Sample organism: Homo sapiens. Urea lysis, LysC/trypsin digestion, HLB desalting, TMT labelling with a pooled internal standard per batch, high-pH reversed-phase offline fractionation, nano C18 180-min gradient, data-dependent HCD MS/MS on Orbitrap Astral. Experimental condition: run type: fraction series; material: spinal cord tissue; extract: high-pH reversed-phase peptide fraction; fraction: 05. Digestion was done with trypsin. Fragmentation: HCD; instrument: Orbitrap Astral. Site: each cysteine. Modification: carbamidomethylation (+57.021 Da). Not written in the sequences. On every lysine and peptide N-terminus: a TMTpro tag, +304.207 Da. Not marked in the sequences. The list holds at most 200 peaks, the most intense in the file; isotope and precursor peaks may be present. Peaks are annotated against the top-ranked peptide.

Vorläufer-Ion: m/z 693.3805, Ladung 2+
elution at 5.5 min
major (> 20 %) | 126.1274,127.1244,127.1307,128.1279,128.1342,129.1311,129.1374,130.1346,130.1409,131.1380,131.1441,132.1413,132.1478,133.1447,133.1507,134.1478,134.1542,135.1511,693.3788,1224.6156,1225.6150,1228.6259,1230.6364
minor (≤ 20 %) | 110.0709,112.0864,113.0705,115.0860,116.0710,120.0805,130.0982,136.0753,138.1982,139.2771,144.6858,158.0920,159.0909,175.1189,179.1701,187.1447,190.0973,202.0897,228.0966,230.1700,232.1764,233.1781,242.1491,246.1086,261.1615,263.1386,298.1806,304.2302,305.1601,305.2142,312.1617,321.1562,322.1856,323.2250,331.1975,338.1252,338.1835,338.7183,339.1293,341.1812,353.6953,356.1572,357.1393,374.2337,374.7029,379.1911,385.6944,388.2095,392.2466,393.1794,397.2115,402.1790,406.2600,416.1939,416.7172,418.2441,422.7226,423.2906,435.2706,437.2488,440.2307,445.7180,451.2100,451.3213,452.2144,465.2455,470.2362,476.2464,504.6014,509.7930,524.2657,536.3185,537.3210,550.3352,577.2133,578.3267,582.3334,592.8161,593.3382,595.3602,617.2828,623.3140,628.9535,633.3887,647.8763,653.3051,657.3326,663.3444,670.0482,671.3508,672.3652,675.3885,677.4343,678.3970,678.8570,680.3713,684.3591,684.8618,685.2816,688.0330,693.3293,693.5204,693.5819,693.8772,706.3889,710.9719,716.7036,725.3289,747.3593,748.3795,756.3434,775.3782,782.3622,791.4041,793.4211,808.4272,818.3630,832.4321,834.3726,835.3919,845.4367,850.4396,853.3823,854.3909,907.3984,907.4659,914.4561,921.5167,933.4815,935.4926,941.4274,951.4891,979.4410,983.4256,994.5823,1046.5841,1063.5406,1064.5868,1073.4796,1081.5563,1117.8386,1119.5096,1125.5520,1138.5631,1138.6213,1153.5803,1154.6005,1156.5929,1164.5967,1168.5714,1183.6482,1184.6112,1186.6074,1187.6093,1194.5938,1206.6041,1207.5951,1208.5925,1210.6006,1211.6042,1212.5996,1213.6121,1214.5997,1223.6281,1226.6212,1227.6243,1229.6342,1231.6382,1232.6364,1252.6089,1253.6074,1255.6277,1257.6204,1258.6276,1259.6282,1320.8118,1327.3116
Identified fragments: 175.1189 (y1); 322.1856 (y2); 435.2706 (y3); 536.3185 (y4); 593.3382 (y5); 680.3713 (y6); 808.4272 (y7); 921.5167 (y8); 465.2455 (b1); 578.3267 (b2); 706.3889 (b3); 793.4211 (b4); 850.4396 (b5); 951.4891 (b6); 158.0920 (y1-NH3); 305.1601 (y2-NH3); 418.2441 (y3-NH3); 663.3444 (y6-NH3); 791.4041 (y7-NH3); 832.4321 (b5-H2O); 933.4815 (b6-H2O); 437.2488 (a1); 550.3352 (a2); 678.3970 (a3); 693.3788 (precursor(2+)); 228.0966 (int. SGT-H2O); 246.1086 (int. SGT); 112.0864 (immonium R-NH3); 120.0805 (immonium F); 305.2142 (whole tag); 126.1274 (tag reporter); 127.1244 (tag reporter); 127.1307 (tag reporter); 128.1279 (tag reporter); 128.1342 (tag reporter); 129.1311 (tag reporter); 129.1374 (tag reporter); 130.1346 (tag reporter); 130.1409 (tag reporter); 131.1380 (tag reporter); 131.1441 (tag reporter); 132.1413 (tag reporter); 132.1478 (tag reporter); 133.1447 (tag reporter); 133.1507 (tag reporter); 134.1478 (tag reporter); 134.1542 (tag reporter); 135.1511 (tag reporter); 537.3210 (y4+i); 693.8772 (precursor(2+)+i)
Ranked matches:
1. CLQSGTLFR (confident)
Modifications: only the fixed ones
Elemental formula: C54[13C]7H101N15[15N]2O17S
Precursor error: +0.5 ppm
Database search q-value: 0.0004
Protein match: Calpain-1 catalytic subunit (CAPN1, P07384)
Location: 49-57
Measured neutral mass: 1384.746 Da
Stretches of unproven order: none